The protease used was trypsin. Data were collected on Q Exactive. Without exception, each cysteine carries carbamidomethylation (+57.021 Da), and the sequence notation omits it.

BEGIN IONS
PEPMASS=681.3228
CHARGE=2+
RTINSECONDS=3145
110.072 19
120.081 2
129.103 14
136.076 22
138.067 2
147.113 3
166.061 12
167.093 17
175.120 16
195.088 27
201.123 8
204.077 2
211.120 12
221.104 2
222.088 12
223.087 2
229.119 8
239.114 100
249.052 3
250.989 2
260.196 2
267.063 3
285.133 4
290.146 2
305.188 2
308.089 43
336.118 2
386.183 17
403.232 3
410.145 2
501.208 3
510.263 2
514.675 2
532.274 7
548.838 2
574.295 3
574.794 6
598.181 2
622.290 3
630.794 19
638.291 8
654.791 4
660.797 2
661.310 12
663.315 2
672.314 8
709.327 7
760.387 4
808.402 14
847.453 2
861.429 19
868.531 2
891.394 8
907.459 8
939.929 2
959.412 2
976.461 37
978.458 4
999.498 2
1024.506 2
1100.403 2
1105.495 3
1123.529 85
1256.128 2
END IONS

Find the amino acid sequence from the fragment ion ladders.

Precursor record: m/z 681.3228 | charge 2+ | neutral mass 1360.631 Da.

y ions read from the C-terminal end; the starting point is water plus a proton (19.018):
y1 175.120: +156.102 = R
y3 403.232: +228.112 = a gap that could be D + L/I, or E + V, or M + P
y4 532.274: +129.042 = E
y5 661.310: +129.036 = E
y6 760.387: +99.077 = V
y7 861.429: +101.042 = T
y8 976.461: +115.032 = D
y9 1123.529: +147.068 = F
Last y ion to whole peptide (MH+): 238.11 = a gap that could be H + T

With a proton (1.007) as the starting point, the b ladder from the N-terminus reads:
b2 239.114: +238.107 = a gap that could be H + T
b3 386.183: +147.069 = F
b4 501.208: +115.025 = D
b? 959.412: +458.204 = an unread stretch
Remaining mass between the last b ion and MH+ - H2O: 384.22 = an unread stretch

So far the sequence reads [gap 238.107]FDTVEE[gap 228.112]R, with masses in place of the unread parts.

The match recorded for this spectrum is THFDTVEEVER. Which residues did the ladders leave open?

- TH: calculated 238.107, observed 238.107
- VE: calculated 228.111, observed 228.112
Total: 1360.626 Da calculated, 1360.631 Da from the precursor.

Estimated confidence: 99%
Interpreted peaks: 239.114: b2, 1123.529: y9, 976.461: y8, 110.072: Imm-H, 630.794: y10^2, 861.429: y7, 386.183: b3, 175.120: y1, 211.120: a2, 661.310: y5, 229.119: int. VE, 201.123: int. TV, 672.314: precursor-H2O^2, 532.274: y4, 760.387: y6, 285.133: int. HF, 622.290: y10-NH3^2, 501.208: b4, 403.232: y3, 120.081: Imm-F, 959.412: b8, 221.104: b2-H2O